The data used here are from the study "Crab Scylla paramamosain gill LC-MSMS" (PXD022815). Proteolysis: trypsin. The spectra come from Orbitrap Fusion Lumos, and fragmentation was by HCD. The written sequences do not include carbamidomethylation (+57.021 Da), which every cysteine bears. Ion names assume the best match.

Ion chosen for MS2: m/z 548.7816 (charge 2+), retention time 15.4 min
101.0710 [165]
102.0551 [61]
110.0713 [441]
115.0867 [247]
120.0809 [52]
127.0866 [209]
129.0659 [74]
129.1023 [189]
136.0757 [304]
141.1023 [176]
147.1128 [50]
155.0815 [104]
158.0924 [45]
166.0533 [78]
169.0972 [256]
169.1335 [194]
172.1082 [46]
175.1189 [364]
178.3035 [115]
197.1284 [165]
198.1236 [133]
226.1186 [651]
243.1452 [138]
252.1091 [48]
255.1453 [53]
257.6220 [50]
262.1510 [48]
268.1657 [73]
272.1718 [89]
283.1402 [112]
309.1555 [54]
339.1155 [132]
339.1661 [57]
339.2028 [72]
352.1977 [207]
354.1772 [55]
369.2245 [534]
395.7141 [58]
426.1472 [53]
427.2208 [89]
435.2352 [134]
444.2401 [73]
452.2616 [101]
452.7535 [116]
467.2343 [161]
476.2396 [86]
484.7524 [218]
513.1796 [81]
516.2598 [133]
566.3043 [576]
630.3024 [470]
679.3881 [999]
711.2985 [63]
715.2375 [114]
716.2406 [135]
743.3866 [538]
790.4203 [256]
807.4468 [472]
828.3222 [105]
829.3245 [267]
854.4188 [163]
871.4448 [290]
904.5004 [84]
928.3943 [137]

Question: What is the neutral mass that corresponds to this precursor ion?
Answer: By the relation M = (m/z − 1.00728) × 2, M is 1095.549 Da.

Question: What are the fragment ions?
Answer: 175.1189 (y1) | 272.1718 (y2) | 369.2245 (y3) | 516.2598 (y4) | 630.3024 (y5) | 743.3866 (y6) | 871.4448 (y7) | 484.7524 (y8^2) | 129.0659 (b2) | 226.1186 (b3) | 354.1772 (b4) | 158.0924 (y1-NH3) | 255.1453 (y2-NH3) | 352.1977 (y3-NH3) | 452.2616 (y4-CH4SO) | 566.3043 (y5-CH4SO) | 679.3881 (y6-CH4SO) | 807.4468 (y7-CH4SO) | 854.4188 (y7-NH3) | 904.5004 (y8-CH4SO) | 452.7535 (y8-CH4SO^2) | 476.2396 (y8-NH3^2) | 101.0710 (a2) | 198.1236 (a3) | 283.1402 (GPQ internal) | 339.2028 (PQL internal)

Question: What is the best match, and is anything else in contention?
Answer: AGPQLNM[Oxidation]PPR (prob. 0.99)

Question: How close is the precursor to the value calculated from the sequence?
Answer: The calculated value is m/z 548.7820, and the resulting error is -0.8 ppm.